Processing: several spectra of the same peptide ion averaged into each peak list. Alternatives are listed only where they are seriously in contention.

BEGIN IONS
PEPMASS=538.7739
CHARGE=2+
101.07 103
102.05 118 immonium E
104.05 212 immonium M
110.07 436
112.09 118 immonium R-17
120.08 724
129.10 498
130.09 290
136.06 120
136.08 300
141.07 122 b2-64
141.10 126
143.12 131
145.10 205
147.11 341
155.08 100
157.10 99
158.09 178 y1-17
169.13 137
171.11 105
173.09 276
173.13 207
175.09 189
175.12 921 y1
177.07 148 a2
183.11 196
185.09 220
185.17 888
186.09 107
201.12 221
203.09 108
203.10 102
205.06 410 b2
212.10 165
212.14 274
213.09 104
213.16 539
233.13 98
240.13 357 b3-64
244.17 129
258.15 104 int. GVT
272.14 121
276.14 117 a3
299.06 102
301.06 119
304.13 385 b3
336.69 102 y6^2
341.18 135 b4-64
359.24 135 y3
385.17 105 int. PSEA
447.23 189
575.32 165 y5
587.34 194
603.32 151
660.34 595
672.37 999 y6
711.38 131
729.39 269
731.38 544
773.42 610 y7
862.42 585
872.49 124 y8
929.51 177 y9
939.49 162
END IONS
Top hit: M[Oxidation]GVTPSEALR
Conf.: confident, 99%
Calculated monoisotopic mass: 1075.5332 Da
Backbone bonds with an ion: 7 of 9
Taxon: Escherichia coli
Residues the ladder does not order: S6-E7, A8-L9

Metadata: Source organism: Escherichia coli. The peptide ions were fragmented by HCD.